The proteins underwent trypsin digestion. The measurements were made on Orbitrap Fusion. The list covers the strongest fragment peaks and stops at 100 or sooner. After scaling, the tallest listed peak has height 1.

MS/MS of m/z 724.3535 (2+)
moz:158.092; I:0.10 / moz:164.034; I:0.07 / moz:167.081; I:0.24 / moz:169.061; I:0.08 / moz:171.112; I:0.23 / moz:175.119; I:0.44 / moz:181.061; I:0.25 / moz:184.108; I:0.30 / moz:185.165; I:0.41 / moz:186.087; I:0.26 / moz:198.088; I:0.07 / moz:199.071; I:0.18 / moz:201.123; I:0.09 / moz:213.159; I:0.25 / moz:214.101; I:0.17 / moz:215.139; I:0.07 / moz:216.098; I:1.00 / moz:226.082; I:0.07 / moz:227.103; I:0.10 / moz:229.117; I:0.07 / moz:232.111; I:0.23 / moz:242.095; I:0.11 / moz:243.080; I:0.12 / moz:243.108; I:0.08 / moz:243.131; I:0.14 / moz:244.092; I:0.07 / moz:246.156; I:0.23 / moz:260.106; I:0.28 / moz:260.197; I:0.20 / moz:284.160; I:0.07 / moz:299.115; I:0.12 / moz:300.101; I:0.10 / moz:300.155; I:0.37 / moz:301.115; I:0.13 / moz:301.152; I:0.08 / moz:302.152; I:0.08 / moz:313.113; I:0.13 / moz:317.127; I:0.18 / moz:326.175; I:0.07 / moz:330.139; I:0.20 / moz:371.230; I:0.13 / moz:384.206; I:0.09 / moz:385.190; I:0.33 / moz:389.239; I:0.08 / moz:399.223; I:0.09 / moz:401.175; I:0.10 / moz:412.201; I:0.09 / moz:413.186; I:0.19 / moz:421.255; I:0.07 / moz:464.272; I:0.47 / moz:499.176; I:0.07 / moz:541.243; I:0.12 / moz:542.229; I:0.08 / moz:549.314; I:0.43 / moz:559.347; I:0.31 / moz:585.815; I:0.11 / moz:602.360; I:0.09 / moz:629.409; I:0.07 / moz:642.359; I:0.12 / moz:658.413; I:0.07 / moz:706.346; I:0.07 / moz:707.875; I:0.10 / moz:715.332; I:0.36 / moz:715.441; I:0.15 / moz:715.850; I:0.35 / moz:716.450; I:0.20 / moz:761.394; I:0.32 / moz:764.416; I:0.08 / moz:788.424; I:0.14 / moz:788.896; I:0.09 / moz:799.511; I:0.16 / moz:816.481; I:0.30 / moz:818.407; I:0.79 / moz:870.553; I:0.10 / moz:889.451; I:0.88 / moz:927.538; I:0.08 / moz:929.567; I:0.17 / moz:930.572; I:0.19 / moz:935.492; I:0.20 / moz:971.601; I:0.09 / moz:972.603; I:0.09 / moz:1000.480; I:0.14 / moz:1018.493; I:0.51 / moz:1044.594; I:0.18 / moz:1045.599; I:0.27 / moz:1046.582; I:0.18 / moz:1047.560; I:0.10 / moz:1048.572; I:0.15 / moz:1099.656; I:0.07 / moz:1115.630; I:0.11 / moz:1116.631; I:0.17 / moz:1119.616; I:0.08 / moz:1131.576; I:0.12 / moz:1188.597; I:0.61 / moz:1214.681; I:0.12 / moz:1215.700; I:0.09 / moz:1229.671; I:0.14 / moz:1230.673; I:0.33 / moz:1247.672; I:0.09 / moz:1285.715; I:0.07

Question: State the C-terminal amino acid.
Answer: That is arginine (R).

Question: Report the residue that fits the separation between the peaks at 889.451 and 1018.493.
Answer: The difference is 129.042, which corresponds to glutamate (E), residue mass 129.043.

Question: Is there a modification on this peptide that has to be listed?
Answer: None to report.

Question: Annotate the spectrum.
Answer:
y1+ +R	175.119
y3+ +FV	421.255
y4+ +Q	549.314
y6+ +PD	761.394
y7+ +G	818.407
y8+ +A	889.451
y9+ +E	1018.493
y10+ +L	1131.576
y11+ +G	1188.597
b2+ +QM	260.106
b3+ +G	317.127
y1-NH3+	158.092
y9-H2O+	1000.480
b2-H2O+	242.095
b2-NH3+	243.080
b3-H2O+	299.115
b3-NH3+	300.101
b4-H2O+	412.201
b4-NH3+	413.186
b5-H2O+	541.243
b5-NH3+	542.229
a2+	232.111
GLE internal	300.155
MGL internal	302.152

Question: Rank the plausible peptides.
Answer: {"QMGLEAGPDQFVR": "99%"}

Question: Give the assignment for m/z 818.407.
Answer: m/z 818.407 represents y7+, namely the last 7 residues (GPDQFVR), charge 1+.

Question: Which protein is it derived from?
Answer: Hydrolase, alpha/beta fold family (SPO1289, Q5LTX1, Ruegeria pomeroyi), residues 141 to 153.